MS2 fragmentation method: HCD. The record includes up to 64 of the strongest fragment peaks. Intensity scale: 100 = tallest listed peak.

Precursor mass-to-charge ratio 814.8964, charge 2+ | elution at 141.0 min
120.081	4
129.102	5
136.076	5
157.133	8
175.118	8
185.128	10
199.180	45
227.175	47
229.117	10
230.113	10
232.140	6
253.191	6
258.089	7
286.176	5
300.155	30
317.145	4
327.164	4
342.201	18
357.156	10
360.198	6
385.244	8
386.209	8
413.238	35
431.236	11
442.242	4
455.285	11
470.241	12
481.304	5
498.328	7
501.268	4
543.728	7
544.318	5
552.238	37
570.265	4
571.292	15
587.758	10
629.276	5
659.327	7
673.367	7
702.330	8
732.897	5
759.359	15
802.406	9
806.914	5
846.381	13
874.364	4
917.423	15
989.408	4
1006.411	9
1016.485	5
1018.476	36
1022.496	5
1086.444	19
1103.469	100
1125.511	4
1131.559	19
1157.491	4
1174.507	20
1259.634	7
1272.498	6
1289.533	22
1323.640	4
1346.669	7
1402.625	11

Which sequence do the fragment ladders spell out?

Precursor m/z = 814.8964, charge = 2+, neutral mass = 1627.778 Da.

From the C-terminus, the y series, with water plus one proton (19.018) as its origin:
y2 230.113: +211.095 = a gap (could be N + P, in either order)
y3 386.209: +156.096 = R
y5 571.292: +185.083 = a gap (could be A + N, or G + Q, in either order)
y6 702.330: +131.038 = M
y7 759.359: +57.029 = G
y8 846.381: +87.022 = S
y9 1006.411: +160.030 = C(+57.02)
y10 1103.469: +97.058 = P
y11 1174.507: +71.038 = A
y12 1289.533: +115.026 = D
y13 1402.625: +113.092 = L/I
From the final y ion to the whole peptide (MH+): 226.16 = a mass that would fit L/I + L/I

b series | from N-terminus | start H+ (1.007):
b2 227.175: +226.168 = a mass that would fit L/I + L/I
b4 455.285: +228.110 = a gap (could be D + L/I, or E + V, or M + P, in either order)

So far the sequence reads (226.168 Da)LDAPC[+57.0215]SGM(185.083 Da)R(211.095 Da), with masses in place of the unread parts. Any L could be I.

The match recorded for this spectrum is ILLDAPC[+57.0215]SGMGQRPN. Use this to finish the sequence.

226.168 Da is IL, whose residues add up to 226.168.
185.083 Da is GQ, whose residues add up to 185.080.
211.095 Da is PN, whose residues add up to 211.096.
Peptide mass: 1627.781 Da (calculated).

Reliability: 0.99
Marked peaks:
230.113: y2
386.209: y3
571.292: y5
702.330: y6
759.359: y7
846.381: y8
1006.411: y9
1103.469: y10
552.238: y10 2+
1174.507: y11
587.758: y11 2+
1289.533: y12
1402.625: y13
227.175: b2
455.285: b4
1086.444: y10-NH3
543.728: y10-NH3 2+
1157.491: y11-NH3
1272.498: y12-NH3
199.180: a2
229.117: int(LD)
258.089: int(PC[+57.0215])
300.155: int(LDA)
342.201: int(LLD)
413.238: int(LLDA)